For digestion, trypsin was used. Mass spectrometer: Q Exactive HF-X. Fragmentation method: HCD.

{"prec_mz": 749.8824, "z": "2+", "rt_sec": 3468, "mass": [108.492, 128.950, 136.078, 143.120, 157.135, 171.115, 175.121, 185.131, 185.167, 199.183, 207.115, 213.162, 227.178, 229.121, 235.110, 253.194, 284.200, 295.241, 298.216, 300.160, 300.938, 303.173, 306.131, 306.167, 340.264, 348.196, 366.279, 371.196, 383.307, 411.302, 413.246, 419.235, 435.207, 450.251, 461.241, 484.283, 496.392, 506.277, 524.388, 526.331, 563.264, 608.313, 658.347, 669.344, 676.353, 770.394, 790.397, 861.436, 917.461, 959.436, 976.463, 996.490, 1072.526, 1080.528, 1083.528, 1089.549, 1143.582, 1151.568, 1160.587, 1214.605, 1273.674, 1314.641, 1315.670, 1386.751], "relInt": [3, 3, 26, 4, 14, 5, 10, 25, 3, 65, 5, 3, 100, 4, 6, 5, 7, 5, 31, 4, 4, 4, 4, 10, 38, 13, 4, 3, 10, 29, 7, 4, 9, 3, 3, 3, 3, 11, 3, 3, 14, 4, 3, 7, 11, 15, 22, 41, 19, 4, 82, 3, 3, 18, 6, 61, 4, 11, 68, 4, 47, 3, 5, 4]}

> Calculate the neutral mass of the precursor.
Take the m/z, subtract 1.00728, multiply what remains by 2, and you get 1497.750 Da.

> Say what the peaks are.
175.121: y1
506.277: y4
669.344: y5
770.394: y6
917.461: y7
1080.528: y8
1151.568: y9
1314.641: y10
185.131: b2
348.196: b3
419.235: b4
1072.526: b9-H2O
157.135: a2
136.078: immonium Y

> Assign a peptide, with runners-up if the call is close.
LAYAYFTYPFSR (very high)
Likely co-fragmented peptide: ILLALDANLQEMR, 2+, precursor 750.43. Ions: b2 227.178, b3 340.264, b4 411.302, y3 435.207, b5 524.388, y4 563.264, y5 676.353, y6 790.397, y7 861.436, y8 976.463, y9 1089.549, y10 1160.587, y11 1273.674, y12 1386.751